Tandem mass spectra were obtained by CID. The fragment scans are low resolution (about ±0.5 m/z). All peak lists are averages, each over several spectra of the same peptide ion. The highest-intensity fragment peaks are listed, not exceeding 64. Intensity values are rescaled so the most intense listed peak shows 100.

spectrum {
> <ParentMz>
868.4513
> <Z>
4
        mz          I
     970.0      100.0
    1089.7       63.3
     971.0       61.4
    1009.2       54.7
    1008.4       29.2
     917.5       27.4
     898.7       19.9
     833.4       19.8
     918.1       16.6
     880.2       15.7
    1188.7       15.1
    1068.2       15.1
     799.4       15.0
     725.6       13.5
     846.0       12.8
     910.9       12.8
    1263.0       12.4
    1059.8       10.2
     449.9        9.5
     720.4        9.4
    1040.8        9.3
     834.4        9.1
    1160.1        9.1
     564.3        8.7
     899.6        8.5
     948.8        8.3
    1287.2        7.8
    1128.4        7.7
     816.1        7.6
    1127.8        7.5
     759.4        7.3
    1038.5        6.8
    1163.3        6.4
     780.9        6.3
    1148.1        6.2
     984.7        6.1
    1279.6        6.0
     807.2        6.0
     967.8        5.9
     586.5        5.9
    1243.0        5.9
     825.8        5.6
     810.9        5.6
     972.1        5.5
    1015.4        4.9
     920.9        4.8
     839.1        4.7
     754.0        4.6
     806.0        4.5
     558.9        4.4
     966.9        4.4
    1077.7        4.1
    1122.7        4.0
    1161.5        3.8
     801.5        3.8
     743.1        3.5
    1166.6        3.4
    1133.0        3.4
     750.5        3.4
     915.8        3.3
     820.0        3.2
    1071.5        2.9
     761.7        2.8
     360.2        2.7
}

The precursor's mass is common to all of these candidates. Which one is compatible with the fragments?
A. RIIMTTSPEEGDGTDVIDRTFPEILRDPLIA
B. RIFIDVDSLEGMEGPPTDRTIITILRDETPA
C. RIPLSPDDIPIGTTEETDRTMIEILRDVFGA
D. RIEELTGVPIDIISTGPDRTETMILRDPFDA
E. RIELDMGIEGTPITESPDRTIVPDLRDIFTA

Candidate D, RIEELTGVPIDIISTGPDRTETMILRDPFDA. For the b and y ions, the match counts are 6 for A, 12 for B, 6 for C, 24 for D and 10 for E.

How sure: very strong
Interpreted peaks:
b8^2 449.9
y5 564.3
y6 720.4
b13^2 725.6
b7 799.4
y7 833.4
y7 isotope 834.4
y15-H2O^2 or b24^3 880.2
b8 898.7
b8 isotope 899.6
y25^3 910.9
y16^2 917.5
b26^3 970.0
b27^3 1008.4
b28^3 1040.8
y19^2 or y29^3 1068.2
y9 1077.7
b29^3 1089.7
b22-H2O^2 1188.7
b23^2 1263.0
y23^2 1287.2